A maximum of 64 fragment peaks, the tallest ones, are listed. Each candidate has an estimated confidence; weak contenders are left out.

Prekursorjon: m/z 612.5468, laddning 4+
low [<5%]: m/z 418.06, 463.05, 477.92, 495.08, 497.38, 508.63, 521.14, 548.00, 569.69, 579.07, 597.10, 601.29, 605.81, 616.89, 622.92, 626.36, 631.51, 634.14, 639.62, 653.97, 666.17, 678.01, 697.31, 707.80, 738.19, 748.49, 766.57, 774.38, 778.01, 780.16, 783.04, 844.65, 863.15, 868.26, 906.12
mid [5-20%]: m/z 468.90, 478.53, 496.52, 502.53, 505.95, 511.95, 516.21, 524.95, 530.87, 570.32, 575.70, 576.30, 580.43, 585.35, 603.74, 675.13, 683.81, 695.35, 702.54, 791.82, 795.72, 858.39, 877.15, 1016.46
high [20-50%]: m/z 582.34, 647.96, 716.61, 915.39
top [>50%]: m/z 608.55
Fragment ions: 582.34 -> y4, 695.35 -> y5 +L, 858.39 -> y6 +Y, 915.39 -> y7 +G, 1016.46 -> y8 +T, 605.81 -> y10 2+ +GH, 647.96 -> b12 2+, 530.87 -> b15 3+ +HTG, 877.15 -> b16 2+ +Y, 585.35 -> b16 3+, 716.61 -> b13 2+ or y18 3+
Peptide: EGNVRVSRELPGHTGYLSC[Carbamidomethyl]C[Carbamidomethyl]R (0.99)
Modified residues: carbamidomethylation on C19 and carbamidomethylation on C20
Chemical formula: C100H163N35O33S2
Monoisotopic mass: 2446.1594 Da
Share of listed intensity explained: 33%
Bonds covered: 7 of 20
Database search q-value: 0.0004
Stretches of unproven order: E1-P11, S18-R21

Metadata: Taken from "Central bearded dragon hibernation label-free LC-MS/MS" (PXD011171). The sample was prepared from Pogona vitticeps. Digestion: trypsin. Mass spectrometer used: Orbitrap Fusion Lumos. Fragment tolerance: 0.5 m/z.